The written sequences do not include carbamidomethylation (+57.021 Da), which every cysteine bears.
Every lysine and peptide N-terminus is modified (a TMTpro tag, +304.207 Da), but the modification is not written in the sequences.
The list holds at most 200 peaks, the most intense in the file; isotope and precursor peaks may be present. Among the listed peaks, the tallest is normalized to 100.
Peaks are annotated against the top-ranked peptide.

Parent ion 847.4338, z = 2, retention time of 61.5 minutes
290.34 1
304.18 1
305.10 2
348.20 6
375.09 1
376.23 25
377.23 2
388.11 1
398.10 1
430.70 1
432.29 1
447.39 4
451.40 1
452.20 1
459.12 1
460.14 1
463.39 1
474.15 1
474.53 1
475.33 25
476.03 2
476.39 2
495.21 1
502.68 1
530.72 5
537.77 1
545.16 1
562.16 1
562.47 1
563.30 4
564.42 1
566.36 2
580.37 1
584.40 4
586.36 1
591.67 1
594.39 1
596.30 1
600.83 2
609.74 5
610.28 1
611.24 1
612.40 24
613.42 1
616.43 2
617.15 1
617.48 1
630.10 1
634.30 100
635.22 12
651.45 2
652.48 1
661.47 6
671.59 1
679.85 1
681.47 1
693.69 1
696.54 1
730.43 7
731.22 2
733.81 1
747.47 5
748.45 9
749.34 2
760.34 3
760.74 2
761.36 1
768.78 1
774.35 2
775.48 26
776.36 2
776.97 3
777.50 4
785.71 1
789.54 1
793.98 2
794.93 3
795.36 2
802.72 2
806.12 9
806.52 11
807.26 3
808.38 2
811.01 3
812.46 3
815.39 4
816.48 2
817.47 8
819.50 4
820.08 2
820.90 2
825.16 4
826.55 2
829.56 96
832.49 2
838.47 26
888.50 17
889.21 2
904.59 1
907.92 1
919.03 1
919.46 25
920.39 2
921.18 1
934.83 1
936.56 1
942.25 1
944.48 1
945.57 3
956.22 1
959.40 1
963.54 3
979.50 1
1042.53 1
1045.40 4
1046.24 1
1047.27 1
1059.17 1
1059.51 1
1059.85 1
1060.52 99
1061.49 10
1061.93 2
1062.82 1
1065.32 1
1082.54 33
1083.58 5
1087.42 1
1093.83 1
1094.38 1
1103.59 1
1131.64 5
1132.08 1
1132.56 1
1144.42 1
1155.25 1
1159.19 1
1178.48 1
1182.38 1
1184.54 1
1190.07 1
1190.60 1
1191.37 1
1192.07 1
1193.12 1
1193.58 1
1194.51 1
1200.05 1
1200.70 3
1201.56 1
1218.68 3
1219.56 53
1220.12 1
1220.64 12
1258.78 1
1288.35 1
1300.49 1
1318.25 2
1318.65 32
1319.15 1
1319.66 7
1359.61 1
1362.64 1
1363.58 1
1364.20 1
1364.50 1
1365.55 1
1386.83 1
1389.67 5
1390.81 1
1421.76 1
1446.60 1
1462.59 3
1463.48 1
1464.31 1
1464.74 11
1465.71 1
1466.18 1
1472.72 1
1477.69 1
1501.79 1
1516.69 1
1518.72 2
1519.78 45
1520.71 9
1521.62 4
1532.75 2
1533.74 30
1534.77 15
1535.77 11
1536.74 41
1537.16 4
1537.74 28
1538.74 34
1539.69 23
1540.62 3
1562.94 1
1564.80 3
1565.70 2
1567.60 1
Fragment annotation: {"563.30": "y4", "634.30": "y5", "806.52": "y7", "919.46": "y8", "1082.54": "y9", "1219.56": "y10", "1318.65": "y11", "376.23": "b1", "475.33": "b2", "612.40": "b3", "775.48": "b4", "888.50": "b5", "945.57": "b6", "1060.52": "b7", "1131.64": "b8", "1218.68": "b9", "1519.78": "b11", "1200.70": "b9-H2O", "348.20": "a1", "447.39": "a2", "584.40": "a3", "747.47": "a4", "838.47": "parent-H2O²⁺", "377.23": "b1 13C", "564.42": "y4 13C", "613.42": "b3 13C", "635.22": "y5 13C", "776.36": "b4 13C", "920.39": "y8 13C", "1061.49": "b7 13C", "1083.58": "y9 13C", "1520.71": "b11 13C"}
Candidate: AVHYIGDASWDR
Confidence in the match: confident
Calculated mass: 1692.8545 Da
Explained intensity: 52%
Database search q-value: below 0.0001
Precursor neutral mass: 1692.853 Da
Order taken from the database: W10-D11

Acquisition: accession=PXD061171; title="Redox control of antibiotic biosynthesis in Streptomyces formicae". The origin of the sample is Streptomyces formicae. Sample details: material: whole-cell biomass; medium: SFM agar; time: 5 days growth. Proteolysis was carried out with trypsin. MS2 spectra: CID, acquired on Orbitrap Eclipse. Fragment m/z values are accurate only to about 0.5.